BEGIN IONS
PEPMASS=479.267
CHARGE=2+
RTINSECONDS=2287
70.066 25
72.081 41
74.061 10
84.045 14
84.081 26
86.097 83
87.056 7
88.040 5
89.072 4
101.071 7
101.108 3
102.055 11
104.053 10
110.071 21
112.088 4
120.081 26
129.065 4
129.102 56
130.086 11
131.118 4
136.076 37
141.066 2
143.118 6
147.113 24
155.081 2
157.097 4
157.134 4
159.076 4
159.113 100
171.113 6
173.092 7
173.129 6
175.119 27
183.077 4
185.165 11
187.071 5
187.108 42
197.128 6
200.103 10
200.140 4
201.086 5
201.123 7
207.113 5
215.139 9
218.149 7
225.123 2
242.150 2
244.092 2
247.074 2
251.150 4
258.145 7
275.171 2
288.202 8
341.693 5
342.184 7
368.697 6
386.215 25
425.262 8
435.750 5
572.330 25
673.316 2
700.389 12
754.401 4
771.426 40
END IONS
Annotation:
175.119 → y1
288.202 → y2
425.262 → y3
572.330 → y4
700.389 → y5
771.426 → y6
386.215 → y6²⁺
435.750 → y7²⁺
187.108 → b2
258.145 → b3
342.184 → y5-NH3²⁺
754.401 → y6-NH3
159.113 → a2
143.118 → int. VA-CO
171.113 → int. VA
200.103 → int. AQ
251.150 → int. HL
72.081 → imm(V)
84.045 → imm(Q-NH3)
86.097 → imm(L/I)
101.071 → imm(Q)
110.071 → imm(H)
112.088 → imm(R-NH3)
120.081 → imm(F)
Plausible peptides:
1) SVAQFHLR | 0.99
PTMs: none | Theoretical neutral mass: 956.5192 Da | Intensity explained: 60% | Cleavages seen: 7 of 7 | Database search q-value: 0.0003 | Residues whose order the peaks leave open: none

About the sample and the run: The protease used was trypsin.